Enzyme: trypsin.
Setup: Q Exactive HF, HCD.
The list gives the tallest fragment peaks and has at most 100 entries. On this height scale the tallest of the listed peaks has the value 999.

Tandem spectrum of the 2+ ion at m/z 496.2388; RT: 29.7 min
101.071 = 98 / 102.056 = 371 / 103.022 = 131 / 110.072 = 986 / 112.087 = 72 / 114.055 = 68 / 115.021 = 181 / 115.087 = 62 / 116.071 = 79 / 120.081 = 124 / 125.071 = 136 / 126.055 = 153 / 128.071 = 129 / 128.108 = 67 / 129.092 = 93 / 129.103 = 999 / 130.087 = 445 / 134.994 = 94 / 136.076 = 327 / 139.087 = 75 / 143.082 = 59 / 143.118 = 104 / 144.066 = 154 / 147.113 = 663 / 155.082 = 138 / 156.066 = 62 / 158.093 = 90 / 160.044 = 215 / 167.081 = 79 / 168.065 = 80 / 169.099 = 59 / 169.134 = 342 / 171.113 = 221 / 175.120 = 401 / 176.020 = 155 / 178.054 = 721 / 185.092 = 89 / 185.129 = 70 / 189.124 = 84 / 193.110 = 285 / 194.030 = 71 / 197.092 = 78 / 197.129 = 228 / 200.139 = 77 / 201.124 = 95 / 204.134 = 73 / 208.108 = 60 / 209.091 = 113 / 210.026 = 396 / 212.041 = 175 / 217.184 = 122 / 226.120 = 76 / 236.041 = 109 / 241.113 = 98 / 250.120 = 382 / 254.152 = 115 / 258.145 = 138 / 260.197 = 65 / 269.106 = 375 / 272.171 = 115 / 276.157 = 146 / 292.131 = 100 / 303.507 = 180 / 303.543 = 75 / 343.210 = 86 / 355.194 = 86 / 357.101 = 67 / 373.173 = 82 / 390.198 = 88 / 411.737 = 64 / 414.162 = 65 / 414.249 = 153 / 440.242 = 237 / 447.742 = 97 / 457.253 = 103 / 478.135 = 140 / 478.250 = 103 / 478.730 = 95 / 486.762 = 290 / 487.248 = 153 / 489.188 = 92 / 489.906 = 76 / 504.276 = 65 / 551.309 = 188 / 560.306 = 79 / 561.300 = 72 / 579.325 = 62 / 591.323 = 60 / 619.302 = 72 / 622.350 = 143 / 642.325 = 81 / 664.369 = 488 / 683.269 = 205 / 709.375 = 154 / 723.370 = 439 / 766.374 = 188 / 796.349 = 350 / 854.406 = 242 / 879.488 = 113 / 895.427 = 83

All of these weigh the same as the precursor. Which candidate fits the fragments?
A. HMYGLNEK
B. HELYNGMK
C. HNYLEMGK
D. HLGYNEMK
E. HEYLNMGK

Which one? A, HMYGLNEK. Looking at matched b and y ions, we get 8 for A, 2 for B, 3 for C, 2 for D and 3 for E.

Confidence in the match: secure
Peaks accounted for: immonium E (102.056); immonium H (110.072); y(1)-18 (129.103); y(1)-17 (130.087); immonium Y (136.076); y(1) (147.113); a(2) (241.113); y(2)-18 (258.145); b(2) (269.106); y(2) (276.157); y(3)-17 (373.173); y(3) (390.198); b(3)-18 (414.162); b(4) (489.188); y(5) (560.306); y(6) (723.370); y(7) (854.406)